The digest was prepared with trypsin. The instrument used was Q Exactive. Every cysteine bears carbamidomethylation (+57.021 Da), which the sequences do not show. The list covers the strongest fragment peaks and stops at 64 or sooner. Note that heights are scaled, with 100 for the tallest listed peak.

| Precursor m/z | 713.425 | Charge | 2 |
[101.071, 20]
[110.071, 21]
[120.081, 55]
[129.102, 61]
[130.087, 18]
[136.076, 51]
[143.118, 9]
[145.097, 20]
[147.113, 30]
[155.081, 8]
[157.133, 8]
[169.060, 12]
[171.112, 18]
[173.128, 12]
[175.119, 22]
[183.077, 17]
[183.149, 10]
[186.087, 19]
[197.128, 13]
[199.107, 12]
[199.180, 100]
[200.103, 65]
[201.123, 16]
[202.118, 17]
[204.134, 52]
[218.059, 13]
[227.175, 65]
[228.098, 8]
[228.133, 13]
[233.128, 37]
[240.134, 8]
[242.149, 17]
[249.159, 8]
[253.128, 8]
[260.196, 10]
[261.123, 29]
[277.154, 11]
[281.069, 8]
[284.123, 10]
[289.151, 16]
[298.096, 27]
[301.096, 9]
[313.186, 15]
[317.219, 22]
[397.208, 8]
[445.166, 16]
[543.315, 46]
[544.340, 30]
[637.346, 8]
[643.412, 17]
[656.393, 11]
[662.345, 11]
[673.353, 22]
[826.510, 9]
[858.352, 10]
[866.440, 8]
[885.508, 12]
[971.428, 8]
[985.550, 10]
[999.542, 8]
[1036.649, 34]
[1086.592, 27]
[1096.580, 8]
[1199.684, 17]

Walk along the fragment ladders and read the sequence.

The precursor's neutral mass is 1424.835 Da, given m/z 713.425 and charge 2+.

Series: y; read from: C-terminus; start: water plus a proton (19.018):
y1 147.113: +128.095 = K
y2 204.134: +57.021 = G
y3 317.219: +113.085 = L/I
y? 544.340: +227.121 = tentatively A + R, or L/I + N, or Q + V, order unknown
y? 643.412: +99.072 = V
y? 885.508: +242.096 = tentatively N + Q, order unknown
y? 999.542: +114.034 = N
y? 1086.592: +87.050 = S
y? 1199.684: +113.092 = L/I
Step from the last y ion to MH+: 226.16 = maybe L/I + L/I

From these steps alone: (226.16 Da)LSN(242.096 Da)V(227.121 Da)LGK. Each L may be isoleucine.

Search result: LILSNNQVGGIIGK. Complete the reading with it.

226.16: LI, 226.168 by calculation
242.096: NQ, 242.102 by calculation
227.121: GGI, 227.127 by calculation
Peptide mass: 1424.835 Da (calculated).

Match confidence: very high
Explained peaks: 147.113 y1; 204.134 y2; 317.219 y3; 544.340 y6; 643.412 y7; 885.508 y9; 999.542 y10; 1086.592 y11; 1199.684 y12; 227.175 b2; 129.102 y1-H2O; 130.087 y1-NH3; 199.180 a2; 228.133 internal GGI; 101.071 Q immonium